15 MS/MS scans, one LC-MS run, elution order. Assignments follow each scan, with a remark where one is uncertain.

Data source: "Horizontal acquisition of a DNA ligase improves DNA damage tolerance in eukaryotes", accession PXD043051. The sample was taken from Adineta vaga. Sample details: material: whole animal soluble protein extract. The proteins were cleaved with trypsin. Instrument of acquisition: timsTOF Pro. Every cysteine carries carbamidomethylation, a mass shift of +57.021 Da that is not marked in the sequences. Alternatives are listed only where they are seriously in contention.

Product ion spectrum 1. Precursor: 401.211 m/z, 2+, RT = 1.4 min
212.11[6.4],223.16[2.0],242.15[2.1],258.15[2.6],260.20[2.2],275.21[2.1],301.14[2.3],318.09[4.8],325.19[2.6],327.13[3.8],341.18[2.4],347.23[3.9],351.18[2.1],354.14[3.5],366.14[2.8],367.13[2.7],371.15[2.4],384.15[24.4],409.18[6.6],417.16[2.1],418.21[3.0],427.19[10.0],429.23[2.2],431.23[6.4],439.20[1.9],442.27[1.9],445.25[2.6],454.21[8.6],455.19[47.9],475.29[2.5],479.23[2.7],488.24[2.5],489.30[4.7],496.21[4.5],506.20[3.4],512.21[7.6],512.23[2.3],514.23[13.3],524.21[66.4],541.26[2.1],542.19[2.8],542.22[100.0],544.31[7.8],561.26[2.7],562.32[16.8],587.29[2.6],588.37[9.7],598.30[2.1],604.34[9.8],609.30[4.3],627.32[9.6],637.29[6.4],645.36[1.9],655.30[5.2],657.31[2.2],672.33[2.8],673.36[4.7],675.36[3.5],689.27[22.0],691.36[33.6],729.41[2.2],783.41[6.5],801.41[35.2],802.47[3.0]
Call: (pyro)-QQSGASIK
Match probability: 0.60
Peaks accounted for: 212.11 [a2], 260.20 [y2], 327.13 [b3], 347.23 [y3], 366.14 [b4-H2O], 384.15 [b4], 427.19 [a5], 455.19 [b5], 475.29 [y5], 514.23 [a6], 524.21 [b6-H2O], 542.22 [b6], 544.31 [y6-H2O], 562.32 [y6], 627.32 [a7], 637.29 [b7-H2O], 655.30 [b7], 673.36 [y7-NH3], 801.41 [p]

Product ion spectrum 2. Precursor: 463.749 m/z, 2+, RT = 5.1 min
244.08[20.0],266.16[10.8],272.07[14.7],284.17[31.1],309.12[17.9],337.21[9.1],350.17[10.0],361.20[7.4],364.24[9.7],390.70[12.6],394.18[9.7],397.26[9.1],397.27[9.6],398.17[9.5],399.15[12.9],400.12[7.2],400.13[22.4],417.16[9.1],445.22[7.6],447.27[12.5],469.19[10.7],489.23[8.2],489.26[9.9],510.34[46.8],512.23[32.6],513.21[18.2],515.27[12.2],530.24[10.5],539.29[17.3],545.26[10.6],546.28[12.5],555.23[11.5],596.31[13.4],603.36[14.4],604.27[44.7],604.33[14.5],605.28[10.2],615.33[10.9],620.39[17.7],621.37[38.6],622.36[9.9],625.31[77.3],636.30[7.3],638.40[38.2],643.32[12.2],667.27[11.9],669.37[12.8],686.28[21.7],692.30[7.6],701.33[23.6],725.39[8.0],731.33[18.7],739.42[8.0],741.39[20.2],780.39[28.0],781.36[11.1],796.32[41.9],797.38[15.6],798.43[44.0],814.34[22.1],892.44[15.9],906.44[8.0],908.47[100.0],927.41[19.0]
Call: QCQLLHK
Match probability: 0.98
Mods: only the fixed ones; Backbone bonds with an ion: 6 of 6
Peaks accounted for: 272.07 [b2-NH3], 284.17 [y2], 364.24 [internal-LLH], 390.70 [b6^2], 397.26 [y3], 399.15 [b3-H2O], 400.13 [b3-NH3], 417.16 [b3], 510.34 [y4], 512.23 [b4-H2O], 513.21 [b4-NH3], 515.27 [internal-CQLL], 530.24 [b4], 615.33 [a5], 621.37 [y5-NH3], 625.31 [b5-H2O], 638.40 [y5], 643.32 [b5], 798.43 [y6]

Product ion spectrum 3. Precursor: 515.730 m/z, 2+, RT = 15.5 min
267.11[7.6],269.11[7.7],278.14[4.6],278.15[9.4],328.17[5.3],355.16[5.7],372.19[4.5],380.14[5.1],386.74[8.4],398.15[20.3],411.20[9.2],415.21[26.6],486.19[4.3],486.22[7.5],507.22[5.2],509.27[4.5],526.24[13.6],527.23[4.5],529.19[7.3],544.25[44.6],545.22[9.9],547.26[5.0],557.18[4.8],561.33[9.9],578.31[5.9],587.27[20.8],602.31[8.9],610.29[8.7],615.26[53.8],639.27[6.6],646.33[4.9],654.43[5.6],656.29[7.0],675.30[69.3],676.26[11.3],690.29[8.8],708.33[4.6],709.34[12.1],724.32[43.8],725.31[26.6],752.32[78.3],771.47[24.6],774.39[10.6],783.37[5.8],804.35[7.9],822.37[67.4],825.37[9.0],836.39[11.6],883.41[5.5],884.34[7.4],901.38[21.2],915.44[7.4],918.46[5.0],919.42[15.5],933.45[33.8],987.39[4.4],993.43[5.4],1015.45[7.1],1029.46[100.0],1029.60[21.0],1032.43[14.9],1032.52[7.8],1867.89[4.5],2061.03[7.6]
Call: (pyro)-QPFMEHMK
Match probability: 0.99
Mods: cyclisation to pyroglutamate on the N-terminus; Backbone bonds with an ion: 7 of 7
Peaks accounted for: 278.15 [y2], 328.17 [a3], 380.14 [internal-MEH-H2O], 398.15 [internal-MEH], 415.21 [y3], 526.24 [y4-H2O], 527.23 [y4-NH3], 529.19 [internal-MEHM], 544.25 [y4], 545.22 [internal-FMEH], 675.30 [y5], 804.35 [y6-H2O], 822.37 [y6], 884.34 [b7], 919.42 [y7]

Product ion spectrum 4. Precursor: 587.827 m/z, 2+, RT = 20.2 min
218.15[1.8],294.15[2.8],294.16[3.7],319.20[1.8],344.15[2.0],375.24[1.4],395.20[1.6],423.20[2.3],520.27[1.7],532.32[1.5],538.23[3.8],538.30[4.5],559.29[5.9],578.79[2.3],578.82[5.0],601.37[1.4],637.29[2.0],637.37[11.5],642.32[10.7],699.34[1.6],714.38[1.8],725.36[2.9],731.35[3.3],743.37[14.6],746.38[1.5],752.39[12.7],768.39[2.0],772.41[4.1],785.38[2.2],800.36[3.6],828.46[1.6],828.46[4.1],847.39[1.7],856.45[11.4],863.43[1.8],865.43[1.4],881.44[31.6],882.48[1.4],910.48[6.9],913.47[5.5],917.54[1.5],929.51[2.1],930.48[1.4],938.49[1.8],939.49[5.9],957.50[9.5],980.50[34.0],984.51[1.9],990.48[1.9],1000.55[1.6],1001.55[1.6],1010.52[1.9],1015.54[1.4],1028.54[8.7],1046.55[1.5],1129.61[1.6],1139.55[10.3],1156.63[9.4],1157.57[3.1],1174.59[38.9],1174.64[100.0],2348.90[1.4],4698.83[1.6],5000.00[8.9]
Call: AADRLDTLTAK
Match probability: 0.98
Mods: none; Backbone bonds with an ion: 6 of 10
Peaks accounted for: 218.15 [y2], 319.20 [y3], 578.82 [p-H2O^2], 642.32 [b6], 725.36 [b7-H2O], 743.37 [b7], 828.46 [a8], 856.45 [b8], 917.54 [y8], 929.51 [a9], 939.49 [b9-H2O], 957.50 [b9], 1000.55 [a10], 1001.55 [a10 13C], 1010.52 [b10-H2O], 1015.54 [y9-NH3], 1028.54 [b10], 1174.64 [p]

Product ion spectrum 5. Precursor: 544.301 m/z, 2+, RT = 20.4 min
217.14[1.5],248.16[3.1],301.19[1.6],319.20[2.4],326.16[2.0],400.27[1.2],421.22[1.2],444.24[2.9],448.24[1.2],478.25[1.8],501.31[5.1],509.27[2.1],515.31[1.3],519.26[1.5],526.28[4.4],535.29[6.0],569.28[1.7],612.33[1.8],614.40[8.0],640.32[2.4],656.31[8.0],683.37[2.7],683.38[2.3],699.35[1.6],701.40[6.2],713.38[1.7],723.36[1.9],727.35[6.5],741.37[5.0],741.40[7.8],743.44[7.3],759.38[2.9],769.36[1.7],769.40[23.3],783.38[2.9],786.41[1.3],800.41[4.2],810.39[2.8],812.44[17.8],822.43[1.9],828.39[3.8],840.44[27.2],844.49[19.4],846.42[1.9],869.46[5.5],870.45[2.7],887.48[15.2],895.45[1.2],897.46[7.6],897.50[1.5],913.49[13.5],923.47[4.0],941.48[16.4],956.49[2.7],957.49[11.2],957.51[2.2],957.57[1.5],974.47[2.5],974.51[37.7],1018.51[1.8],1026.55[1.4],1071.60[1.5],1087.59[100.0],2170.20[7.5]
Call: LSWRPEATK
Match probability: 0.98
Mods: none; Backbone bonds with an ion: 7 of 8
Peaks accounted for: 248.16 [y2], 301.19 [y3-H2O], 319.20 [y3], 444.24 [y7^2], 448.24 [y4], 526.28 [b4-NH3], 535.29 [p-H2O^2], 569.28 [internal-WRPE], 683.38 [y6-H2O], 701.40 [y6], 741.40 [a6], 769.40 [b6], 812.44 [a7], 822.43 [b7-H2O], 840.44 [b7], 869.46 [y7-H2O], 870.45 [y7-NH3], 887.48 [y7], 913.49 [a8], 923.47 [b8-H2O], 941.48 [b8], 956.49 [y8-H2O], 957.49 [y8-NH3], 974.51 [y8], 1087.59 [p]

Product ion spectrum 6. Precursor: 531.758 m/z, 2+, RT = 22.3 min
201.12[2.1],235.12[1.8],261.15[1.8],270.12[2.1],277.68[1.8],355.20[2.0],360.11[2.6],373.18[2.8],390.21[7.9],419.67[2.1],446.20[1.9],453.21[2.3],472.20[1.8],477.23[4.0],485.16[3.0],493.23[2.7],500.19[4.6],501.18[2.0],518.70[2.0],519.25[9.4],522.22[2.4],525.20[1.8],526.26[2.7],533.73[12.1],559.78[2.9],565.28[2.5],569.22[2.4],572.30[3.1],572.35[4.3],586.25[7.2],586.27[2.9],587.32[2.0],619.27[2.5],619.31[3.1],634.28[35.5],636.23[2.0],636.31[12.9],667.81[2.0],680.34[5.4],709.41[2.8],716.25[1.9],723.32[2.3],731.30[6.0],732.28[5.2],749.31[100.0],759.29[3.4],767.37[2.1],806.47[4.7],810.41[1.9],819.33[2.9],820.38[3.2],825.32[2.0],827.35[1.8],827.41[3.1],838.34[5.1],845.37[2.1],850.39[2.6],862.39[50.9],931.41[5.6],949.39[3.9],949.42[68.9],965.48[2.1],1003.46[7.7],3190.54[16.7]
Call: LSIDDENTR
Match probability: 0.99
Mods: none; Backbone bonds with an ion: 6 of 8
Peaks accounted for: 201.12 [b2], 360.11 [internal-DDE], 373.18 [y3-NH3], 390.21 [y3], 519.25 [y4], 634.28 [y5], 731.30 [y6-H2O], 732.28 [y6-NH3], 749.31 [y6], 862.39 [y7], 931.41 [y8-H2O], 949.42 [y8]

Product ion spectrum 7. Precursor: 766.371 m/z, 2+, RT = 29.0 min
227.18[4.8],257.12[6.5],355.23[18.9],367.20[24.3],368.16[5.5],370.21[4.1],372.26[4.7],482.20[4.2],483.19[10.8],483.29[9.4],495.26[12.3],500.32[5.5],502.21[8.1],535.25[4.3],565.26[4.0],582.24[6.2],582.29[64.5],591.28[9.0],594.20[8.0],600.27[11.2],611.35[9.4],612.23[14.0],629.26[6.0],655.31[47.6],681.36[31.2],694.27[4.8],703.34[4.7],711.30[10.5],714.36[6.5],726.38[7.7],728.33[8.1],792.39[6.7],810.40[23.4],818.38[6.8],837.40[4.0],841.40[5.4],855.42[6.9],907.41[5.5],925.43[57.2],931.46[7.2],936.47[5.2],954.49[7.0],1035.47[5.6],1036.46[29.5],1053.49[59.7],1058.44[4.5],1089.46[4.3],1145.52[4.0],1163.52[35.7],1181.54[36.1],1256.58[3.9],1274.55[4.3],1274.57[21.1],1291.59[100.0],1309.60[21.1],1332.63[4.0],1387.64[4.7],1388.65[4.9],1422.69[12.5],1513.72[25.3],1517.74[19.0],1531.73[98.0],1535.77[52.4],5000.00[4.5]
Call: HSNYVLENNWQK
Match probability: 0.40
Peaks accounted for: 502.21 [b4], 714.36 [b6], 818.38 [y6], 931.46 [y7], 1053.49 [b9-H2O], 1531.73 [p]

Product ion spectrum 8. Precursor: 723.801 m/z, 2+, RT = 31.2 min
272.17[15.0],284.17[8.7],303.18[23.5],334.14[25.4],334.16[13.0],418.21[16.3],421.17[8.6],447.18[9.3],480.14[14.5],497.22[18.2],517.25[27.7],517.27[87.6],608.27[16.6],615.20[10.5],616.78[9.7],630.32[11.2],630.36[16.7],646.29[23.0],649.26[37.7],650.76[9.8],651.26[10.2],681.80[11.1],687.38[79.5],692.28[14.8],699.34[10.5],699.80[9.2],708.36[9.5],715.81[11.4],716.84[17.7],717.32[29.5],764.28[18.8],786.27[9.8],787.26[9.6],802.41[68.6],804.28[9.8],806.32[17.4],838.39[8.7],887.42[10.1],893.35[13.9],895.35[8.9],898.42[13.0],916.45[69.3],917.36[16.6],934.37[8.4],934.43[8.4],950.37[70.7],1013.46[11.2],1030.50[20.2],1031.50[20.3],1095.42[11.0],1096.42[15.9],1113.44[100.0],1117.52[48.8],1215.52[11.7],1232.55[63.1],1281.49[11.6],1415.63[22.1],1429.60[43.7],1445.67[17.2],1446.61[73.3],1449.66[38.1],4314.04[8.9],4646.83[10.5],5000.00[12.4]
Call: FWYGSCEGNGNR
Match probability: 0.98
Mods: only the fixed ones; Backbone bonds with an ion: 6 of 11
Peaks accounted for: 334.16 [b2], 447.18 [y8^2], 497.22 [b3], 517.25 [y5], 646.29 [y6], 806.32 [y7], 893.35 [y8], 950.37 [y9], 1095.42 [y10-H2O], 1096.42 [y10-NH3], 1113.44 [y10], 1281.49 [y11-H2O]

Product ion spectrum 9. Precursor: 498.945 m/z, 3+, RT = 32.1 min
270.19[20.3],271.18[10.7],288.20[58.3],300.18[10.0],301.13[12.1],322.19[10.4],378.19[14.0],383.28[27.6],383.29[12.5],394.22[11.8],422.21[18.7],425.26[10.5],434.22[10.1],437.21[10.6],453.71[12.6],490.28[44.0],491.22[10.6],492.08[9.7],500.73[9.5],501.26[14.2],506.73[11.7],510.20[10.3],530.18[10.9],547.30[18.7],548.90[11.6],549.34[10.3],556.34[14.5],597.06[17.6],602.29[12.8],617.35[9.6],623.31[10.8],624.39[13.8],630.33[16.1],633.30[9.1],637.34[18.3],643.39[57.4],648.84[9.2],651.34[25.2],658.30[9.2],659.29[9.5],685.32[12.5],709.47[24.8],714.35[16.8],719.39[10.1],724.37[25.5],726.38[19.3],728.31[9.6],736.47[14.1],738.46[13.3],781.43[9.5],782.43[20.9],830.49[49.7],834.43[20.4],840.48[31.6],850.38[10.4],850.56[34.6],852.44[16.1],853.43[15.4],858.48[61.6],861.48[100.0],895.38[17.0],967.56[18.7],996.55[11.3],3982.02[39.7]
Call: LRIPYQSHPDLR
Match probability: 0.95
Mods: none; Backbone bonds with an ion: 6 of 11
Peaks accounted for: 270.19 [b2], 271.18 [y2-NH3], 288.20 [y2], 383.28 [b3], 637.34 [y5], 643.39 [b5], 724.37 [y6], 830.49 [a7], 834.43 [y7-H2O], 840.48 [b7-H2O], 852.44 [y7], 858.48 [b7]

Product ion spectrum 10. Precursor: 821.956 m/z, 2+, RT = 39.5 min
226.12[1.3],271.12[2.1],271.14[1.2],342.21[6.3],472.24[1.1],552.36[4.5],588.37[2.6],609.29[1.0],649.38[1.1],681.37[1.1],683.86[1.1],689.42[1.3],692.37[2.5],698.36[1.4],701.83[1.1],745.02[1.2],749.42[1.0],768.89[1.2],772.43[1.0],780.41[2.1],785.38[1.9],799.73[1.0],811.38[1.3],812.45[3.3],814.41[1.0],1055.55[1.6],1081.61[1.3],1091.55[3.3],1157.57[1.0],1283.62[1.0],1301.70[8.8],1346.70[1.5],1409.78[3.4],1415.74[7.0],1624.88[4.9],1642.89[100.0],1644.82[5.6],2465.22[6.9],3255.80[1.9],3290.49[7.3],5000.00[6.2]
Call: VKNPLGETDTTVQLK
Match probability: 0.99
Mods: none; Backbone bonds with an ion: 7 of 14
Peaks accounted for: 342.21 [b3], 552.36 [b5], 588.37 [y5], 683.86 [b13-NH3^2], 689.42 [y6], 692.37 [b13^2], 772.43 [y14^2], 1055.55 [b10], 1091.55 [y10], 1301.70 [y12], 1415.74 [y13]

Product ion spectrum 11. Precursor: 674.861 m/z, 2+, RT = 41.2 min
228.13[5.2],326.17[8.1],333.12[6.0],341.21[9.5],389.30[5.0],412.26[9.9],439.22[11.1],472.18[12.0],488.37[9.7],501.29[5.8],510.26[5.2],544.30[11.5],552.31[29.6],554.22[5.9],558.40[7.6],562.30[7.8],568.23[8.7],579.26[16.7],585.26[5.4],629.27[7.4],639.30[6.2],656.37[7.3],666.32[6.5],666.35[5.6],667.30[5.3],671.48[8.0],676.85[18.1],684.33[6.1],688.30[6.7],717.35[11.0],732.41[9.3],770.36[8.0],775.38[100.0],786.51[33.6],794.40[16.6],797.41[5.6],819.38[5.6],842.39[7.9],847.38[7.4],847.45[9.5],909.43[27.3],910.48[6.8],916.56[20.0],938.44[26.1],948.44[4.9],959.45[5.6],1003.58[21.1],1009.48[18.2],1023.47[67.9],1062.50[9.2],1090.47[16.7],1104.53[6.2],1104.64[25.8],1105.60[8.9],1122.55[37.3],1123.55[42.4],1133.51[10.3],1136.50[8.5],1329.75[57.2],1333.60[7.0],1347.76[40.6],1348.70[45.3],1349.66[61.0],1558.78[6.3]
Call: LIVNDNQLYEK
Match probability: 0.95
Mods: none; Backbone bonds with an ion: 6 of 10
Peaks accounted for: 439.22 [y3], 552.31 [y4], 666.35 [p-NH3^2], 794.40 [y6], 797.41 [b7], 909.43 [y7], 1023.47 [y8], 1104.53 [y9-H2O], 1122.55 [y9], 1123.55 [y9 13C], 1348.70 [p]

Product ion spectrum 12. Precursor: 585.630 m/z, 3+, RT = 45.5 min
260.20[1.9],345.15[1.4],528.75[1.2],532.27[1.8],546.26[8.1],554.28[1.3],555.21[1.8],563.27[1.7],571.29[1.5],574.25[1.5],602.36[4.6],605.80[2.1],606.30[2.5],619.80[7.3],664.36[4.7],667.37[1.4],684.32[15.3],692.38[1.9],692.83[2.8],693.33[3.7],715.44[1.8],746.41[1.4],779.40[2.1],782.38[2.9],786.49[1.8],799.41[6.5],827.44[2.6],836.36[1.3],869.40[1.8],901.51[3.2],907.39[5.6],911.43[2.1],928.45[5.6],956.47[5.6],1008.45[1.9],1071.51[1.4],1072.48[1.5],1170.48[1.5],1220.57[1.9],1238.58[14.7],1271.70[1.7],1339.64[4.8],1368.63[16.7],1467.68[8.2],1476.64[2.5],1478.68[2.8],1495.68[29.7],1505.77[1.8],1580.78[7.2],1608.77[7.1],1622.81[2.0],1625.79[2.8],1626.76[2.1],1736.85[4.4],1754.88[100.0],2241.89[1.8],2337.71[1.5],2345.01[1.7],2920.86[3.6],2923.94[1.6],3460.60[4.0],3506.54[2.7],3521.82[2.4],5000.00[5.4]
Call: RREELDEYFEQIK
Match probability: 0.99
Mods: none; Backbone bonds with an ion: 9 of 12
Peaks accounted for: 260.20 [y2], 546.26 [b8^2], 554.28 [b4-NH3], 555.21 [internal-DEYF], 571.29 [b4], 619.80 [b9^2], 664.36 [y5], 684.32 [b10^2], 782.38 [b6-NH3], 799.41 [b6], 827.44 [y6], 911.43 [b7-NH3], 928.45 [b7], 956.47 [y7], 1071.51 [y8], 1220.57 [b9-H2O], 1238.58 [b9], 1467.68 [a11], 1478.68 [b11-NH3], 1495.68 [b11], 1580.78 [y12-H2O], 1608.77 [b12], 1754.88 [p]

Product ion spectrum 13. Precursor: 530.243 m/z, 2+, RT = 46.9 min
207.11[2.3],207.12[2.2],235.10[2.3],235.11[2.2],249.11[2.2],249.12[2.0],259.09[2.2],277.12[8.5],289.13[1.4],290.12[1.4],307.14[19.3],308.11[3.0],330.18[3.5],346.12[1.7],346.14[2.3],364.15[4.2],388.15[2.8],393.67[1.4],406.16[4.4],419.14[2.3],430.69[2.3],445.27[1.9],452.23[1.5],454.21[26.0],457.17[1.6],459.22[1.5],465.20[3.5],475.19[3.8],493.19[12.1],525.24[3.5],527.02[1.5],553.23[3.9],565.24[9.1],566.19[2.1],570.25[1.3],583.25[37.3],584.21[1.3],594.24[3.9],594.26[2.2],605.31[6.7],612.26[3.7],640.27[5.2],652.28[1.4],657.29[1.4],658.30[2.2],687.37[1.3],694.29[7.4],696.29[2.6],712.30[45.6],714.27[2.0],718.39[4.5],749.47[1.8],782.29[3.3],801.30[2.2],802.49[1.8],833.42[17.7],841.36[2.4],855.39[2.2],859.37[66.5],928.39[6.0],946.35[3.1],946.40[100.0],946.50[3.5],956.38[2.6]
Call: ISFEEFCK
Match probability: 0.99
Mods: only the fixed ones; Backbone bonds with an ion: 6 of 7
Peaks accounted for: 207.11 [internal-SF-CO], 235.11 [internal-SF], 249.12 [internal-FE-CO], 259.09 [internal-EE], 277.12 [internal-FE], 290.12 [y2-NH3], 307.14 [y2], 308.11 [internal-FC], 330.18 [b3-H2O], 346.14 [internal-SFE-H2O], 364.15 [internal-SFE], 388.15 [internal-FEE-H2O], 406.16 [internal-FEE], 454.21 [y3], 459.22 [b4-H2O], 493.19 [internal-SFEE], 553.23 [internal-FEEF], 565.24 [y4-H2O], 566.19 [internal-EEFC], 583.25 [y4], 694.29 [y5-H2O], 712.30 [y5], 841.36 [y6-H2O], 859.37 [y6], 928.39 [y7-H2O], 946.40 [y7]

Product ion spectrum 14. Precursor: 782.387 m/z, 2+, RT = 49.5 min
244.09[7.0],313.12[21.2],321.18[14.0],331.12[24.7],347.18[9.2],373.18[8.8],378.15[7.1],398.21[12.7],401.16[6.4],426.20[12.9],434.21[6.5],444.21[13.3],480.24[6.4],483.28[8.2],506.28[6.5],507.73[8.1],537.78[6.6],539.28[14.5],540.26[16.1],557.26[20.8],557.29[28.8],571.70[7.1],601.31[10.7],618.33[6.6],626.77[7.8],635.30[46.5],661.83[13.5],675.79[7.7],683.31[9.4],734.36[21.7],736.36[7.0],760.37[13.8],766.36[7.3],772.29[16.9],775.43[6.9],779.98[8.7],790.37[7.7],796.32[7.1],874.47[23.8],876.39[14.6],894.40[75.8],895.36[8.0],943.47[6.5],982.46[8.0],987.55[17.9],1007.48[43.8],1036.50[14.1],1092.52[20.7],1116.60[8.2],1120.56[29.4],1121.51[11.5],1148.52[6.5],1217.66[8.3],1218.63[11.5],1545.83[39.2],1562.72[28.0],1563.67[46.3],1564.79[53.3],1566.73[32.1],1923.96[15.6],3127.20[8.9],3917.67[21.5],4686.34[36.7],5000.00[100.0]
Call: ENSIIICVGETGSGK
Match probability: 0.99
Mods: only the fixed ones; Backbone bonds with an ion: 7 of 14
Peaks accounted for: 244.09 [b2], 313.12 [b3-H2O], 331.12 [b3], 426.20 [b4-H2O], 444.21 [b4], 539.28 [b5-H2O], 540.26 [b5-NH3], 557.29 [b5], 635.30 [y7], 734.36 [y8], 876.39 [y9-H2O], 894.40 [y9], 1007.48 [y10], 1120.56 [y11]

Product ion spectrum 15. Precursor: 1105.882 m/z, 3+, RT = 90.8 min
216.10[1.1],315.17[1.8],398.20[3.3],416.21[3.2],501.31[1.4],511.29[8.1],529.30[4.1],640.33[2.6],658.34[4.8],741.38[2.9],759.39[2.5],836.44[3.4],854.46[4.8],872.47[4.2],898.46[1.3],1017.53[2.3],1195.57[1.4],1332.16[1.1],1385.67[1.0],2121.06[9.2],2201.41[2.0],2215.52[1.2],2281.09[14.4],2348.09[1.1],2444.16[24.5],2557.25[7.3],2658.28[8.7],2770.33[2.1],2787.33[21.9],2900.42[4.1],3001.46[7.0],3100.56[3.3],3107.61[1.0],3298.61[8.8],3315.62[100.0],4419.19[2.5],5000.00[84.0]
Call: SSQIIEVDVVGGSWFM(ox)ESEWVKLM(ox)FHDK
Match probability: 0.60
Peaks accounted for: 398.20 [b4-H2O], 416.21 [b4], 501.31 [a5], 511.29 [b5-H2O], 529.30 [b5], 640.33 [b6-H2O], 658.34 [b6], 1385.67 [b24^2], 2281.09 [y19-CH4SO], 2444.16 [y20], 2658.28 [y22], 2770.33 [b24], 2787.33 [y23], 2900.42 [y24]